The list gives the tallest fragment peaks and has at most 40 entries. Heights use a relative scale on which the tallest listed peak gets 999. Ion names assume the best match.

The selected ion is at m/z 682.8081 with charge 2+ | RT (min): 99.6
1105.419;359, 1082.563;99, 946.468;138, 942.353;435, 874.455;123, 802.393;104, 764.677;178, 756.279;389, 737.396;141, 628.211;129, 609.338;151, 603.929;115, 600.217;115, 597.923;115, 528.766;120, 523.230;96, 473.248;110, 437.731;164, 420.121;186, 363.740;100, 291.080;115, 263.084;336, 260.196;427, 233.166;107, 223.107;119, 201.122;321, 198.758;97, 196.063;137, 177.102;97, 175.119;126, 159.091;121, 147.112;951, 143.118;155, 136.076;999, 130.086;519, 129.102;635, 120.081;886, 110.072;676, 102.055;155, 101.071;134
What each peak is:
- imm. Q, 101.071
- imm. E, 102.055
- imm. H, 110.072
- imm. F, 120.081
- y1-H2O, 129.102
- y1-NH3, 130.086
- imm. Y, 136.076
- y1, 147.112
- imm. W, 159.091
- y2, 260.196
- a2, 263.084
- b2, 291.080
- b3, 420.121
- y6++, 437.731
- y7++, 473.248
- y8-H2O++, 528.766
- y4, 609.338
- b5, 628.211
- y5, 737.396
- b6, 756.279
- y6, 874.455
- b7, 942.353
- b8, 1105.419
Ranked matches:
  C(pyrocam)FEAHQWYLK [75%]
Measured neutral mass: 1363.602 Da

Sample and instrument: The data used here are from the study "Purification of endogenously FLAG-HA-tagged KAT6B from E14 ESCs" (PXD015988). Organism: Mus musculus. The sample: strain: E14 embryonic stem cells; material: nuclear extract; genotype: endogenous N-terminal FLAG-HA-tagged Kat6b; treatment: FLAG affinity purification, bait KAT6B; extract: anti-FLAG pull-down eluate, in-gel trypsin digest. The protein sample was treated with trypsin for digestion. Acquisition details: instrument Orbitrap Fusion Lumos, fragmentation HCD.